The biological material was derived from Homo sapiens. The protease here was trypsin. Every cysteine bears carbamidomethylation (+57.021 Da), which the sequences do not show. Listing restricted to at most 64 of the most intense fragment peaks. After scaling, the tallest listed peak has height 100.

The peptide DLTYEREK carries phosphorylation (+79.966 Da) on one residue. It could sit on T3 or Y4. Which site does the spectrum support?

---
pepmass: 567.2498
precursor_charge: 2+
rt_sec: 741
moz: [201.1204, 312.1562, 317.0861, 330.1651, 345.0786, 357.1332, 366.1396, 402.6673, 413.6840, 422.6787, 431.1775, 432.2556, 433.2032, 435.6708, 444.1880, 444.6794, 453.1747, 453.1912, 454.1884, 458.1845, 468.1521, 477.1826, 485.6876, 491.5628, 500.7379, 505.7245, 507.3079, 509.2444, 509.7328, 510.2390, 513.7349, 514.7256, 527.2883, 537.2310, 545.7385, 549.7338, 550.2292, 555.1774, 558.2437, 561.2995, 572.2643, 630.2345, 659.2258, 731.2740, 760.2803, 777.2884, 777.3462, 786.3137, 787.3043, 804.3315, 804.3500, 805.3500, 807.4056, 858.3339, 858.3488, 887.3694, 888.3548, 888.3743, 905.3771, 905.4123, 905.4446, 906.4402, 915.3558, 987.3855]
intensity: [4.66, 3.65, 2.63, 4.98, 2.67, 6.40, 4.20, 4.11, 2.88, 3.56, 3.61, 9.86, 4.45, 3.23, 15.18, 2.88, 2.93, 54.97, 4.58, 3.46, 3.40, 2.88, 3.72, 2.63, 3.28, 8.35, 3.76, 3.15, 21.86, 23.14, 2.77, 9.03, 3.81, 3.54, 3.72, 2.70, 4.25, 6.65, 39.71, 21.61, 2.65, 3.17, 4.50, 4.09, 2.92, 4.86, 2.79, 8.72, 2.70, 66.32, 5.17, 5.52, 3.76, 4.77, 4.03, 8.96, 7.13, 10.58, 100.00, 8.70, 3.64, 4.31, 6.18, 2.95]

site: Y4 | peptide: DLTY[+79.9663]EREK. The ions b3 at 330.1651, y5^2 at 402.6673 and y5 at 804.3315 fit Y4 and not T3.

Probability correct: 0.99
Peak annotations: 201.1204 a2 | 312.1562 b3-H2O | 330.1651 b3 | 402.6673 y5^2 | 432.2556 y3 | 444.1880 y6-H2O^2 | 444.6794 y6-NH3^2 | 453.1912 y6^2 | 509.7328 y7^2 | 510.2390 y7^2 isotope | 555.1774 b4-H2O | 558.2437 precursor-H2O^2 | 561.2995 y4 | 786.3137 y5-H2O | 787.3043 y5-NH3 | 804.3315 y5 | 858.3339 b6 | 887.3694 y6-H2O | 888.3548 y6-NH3 | 905.3771 y6 | 987.3855 b7